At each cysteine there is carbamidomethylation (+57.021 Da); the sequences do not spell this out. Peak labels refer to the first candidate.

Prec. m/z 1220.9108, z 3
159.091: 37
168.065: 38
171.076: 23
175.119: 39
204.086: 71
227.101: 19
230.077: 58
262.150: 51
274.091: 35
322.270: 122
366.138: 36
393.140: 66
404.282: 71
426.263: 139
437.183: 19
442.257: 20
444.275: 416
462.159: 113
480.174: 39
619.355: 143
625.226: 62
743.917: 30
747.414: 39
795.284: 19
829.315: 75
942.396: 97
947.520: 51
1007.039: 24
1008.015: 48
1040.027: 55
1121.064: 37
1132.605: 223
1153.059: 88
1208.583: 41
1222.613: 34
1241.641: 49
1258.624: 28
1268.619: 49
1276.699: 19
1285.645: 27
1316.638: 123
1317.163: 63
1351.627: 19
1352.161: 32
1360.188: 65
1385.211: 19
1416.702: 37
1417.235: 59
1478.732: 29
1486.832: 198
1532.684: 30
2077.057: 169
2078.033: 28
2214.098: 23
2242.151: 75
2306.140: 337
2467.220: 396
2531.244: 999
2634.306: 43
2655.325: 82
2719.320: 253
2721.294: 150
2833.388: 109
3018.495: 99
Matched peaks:
175.119 y1+ +R
262.150 y2+ +S
619.355 y5+ +PFI
747.414 y6+ +Q
947.520 y8+ +SI
1132.605 y10+ +GQ
2077.057 y18+
2531.244 y22+
1316.638 y23++ +T
2719.320 y24+ +S
1416.702 y25++ +L
3018.495 y26+ +W
230.077 b2+ +ND
393.140 b3+ +Y
480.174 b4+ +S
829.315 b6+ +YW
942.396 b7+ +L
1208.583 y21-H2O++
2655.325 y24-CH4SO+
462.159 b4-H2O+
625.226 b5-H2O+
227.101 int. PE
437.183 int. SYW
159.091 imm W
Suggested sequence: NDYSYWLSTPEPMPM[+15.9949]SM[+15.9949]QPLKGQSIQPFISR - 45%; or NDYSYWLSTPEPMPMSM[+15.9949]QP[+15.9949]LKGQSIQPFISR - 35%; or NDYSYWLSTPEPMPM[+15.9949]SMQP[+15.9949]LKGQSIQPFISR - 15%
The doubt is over which residue is modified.
Taxon: Homo sapiens

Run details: The sample originates from Homo sapiens. Experimental condition: material: kidney glomeruli (laser-microdissected, FFPE biopsy); clinical group: membranous nephropathy. Cleaved with trypsin. The peptides were measured on Q Exactive.